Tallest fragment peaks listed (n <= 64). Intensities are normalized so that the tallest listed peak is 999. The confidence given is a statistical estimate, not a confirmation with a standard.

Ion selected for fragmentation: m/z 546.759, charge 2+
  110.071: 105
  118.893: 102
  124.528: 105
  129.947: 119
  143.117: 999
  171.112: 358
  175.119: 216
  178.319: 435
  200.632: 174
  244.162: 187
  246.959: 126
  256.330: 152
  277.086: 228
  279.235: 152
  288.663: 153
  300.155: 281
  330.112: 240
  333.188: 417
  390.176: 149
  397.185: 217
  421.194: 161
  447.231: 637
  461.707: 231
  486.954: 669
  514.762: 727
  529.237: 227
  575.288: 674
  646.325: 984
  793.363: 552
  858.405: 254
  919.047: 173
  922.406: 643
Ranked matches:
1. GLEM[Oxidation]AQNSAR (99%)
Mods: oxidation on M4 | Formula: C42H73N15O17S | Calculated monoisotopic mass: 1091.5030 Da | Share of listed intensity explained: 68% | Backbone bonds with an ion: 7 of 9 | Precursor neutral mass: 1091.503 Da | Order not fixed by the main ion series: G1-L2, S8-A9
Assignments:
  110.071: 105 (?)
  118.893: 102 (?)
  124.528: 105 (?)
  129.947: 119 (?)
  143.117: 999 (a_2)
  171.112: 358 (b_2)
  175.119: 216 (y_1)
  178.319: 435 (?)
  200.632: 174 (?)
  244.162: 187 (?)
  246.959: 126 (?)
  256.330: 152 (?)
  277.086: 228 (EM[Oxidation] internal)
  279.235: 152 (?)
  288.663: 153 (?)
  300.155: 281 (b_3)
  330.112: 240 (?)
  333.188: 417 (y_3)
  390.176: 149 (?)
  397.185: 217 (y_7++)
  421.194: 161 (?)
  447.231: 637 (y_4)
  461.707: 231 (y_8++)
  486.954: 669 (?)
  514.762: 727 (p-CH4SO++)
  529.237: 227 (?)
  575.288: 674 (y_5)
  646.325: 984 (y_6)
  793.363: 552 (y_7)
  858.405: 254 (y_8-CH4SO)
  919.047: 173 (?)
  922.406: 643 (y_8)

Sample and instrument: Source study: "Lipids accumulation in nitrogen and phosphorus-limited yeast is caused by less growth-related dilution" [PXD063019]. Species listed for the study: Yarrowia lipolytica and Rhodotorula toruloides. Sample details: strain: IFO0880; material: cells; method: label-free data-dependent acquisition, Orbitrap Fusion Lumos. Digestion: trypsin. Precursors were fragmented using HCD.